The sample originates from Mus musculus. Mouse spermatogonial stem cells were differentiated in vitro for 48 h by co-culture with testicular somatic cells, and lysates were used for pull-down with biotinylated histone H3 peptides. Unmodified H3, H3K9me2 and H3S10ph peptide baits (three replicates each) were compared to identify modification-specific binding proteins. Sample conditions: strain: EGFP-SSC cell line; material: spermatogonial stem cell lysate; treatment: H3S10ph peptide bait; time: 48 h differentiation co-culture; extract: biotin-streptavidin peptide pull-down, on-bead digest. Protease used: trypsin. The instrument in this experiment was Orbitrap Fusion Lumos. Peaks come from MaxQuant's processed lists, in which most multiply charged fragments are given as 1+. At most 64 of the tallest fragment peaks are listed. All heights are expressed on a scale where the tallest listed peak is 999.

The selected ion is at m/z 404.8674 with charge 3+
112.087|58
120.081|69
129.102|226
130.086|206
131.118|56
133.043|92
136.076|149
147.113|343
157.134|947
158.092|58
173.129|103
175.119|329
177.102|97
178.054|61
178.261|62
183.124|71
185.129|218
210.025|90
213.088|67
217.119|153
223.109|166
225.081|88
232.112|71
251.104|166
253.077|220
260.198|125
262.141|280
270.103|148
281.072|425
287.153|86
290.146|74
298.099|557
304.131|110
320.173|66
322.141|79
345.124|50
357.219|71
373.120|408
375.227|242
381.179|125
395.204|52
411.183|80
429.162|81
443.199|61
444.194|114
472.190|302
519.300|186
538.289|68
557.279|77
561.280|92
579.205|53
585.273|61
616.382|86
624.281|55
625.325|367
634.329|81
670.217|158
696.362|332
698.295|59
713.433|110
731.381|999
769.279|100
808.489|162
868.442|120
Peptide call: ALC[Carbamidomethyl]HPDC[Carbamidomethyl]VLK - almost certain, 99%
Chemical formula: C51H85N15O15S2
Error: +1.0 ppm
Explained intensity: 41%
Bond coverage: 7 of 9
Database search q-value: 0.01
Precursor neutral mass: 1211.580 Da
Residues the ladder does not order: A1-L2, C7-V8
Peak annotations:
* 129.102 = y_1-H2O
* 130.086 = y_1-NH3
* 133.043 = imm C(cam)
* 147.113 = y_1
* 157.134 = a_2
* 185.129 = b_2
* 260.198 = y_2
* 290.146 = b_5(2+)
* 373.120 = int PDC[Carbamidomethyl]
* 411.183 = int LC[Carbamidomethyl]H
* 472.190 = int PDC[Carbamidomethyl]V
* 519.300 = y_4
* 585.273 = int PDC[Carbamidomethyl]VL
* 634.329 = y_5
* 731.381 = y_6
* 868.442 = y_7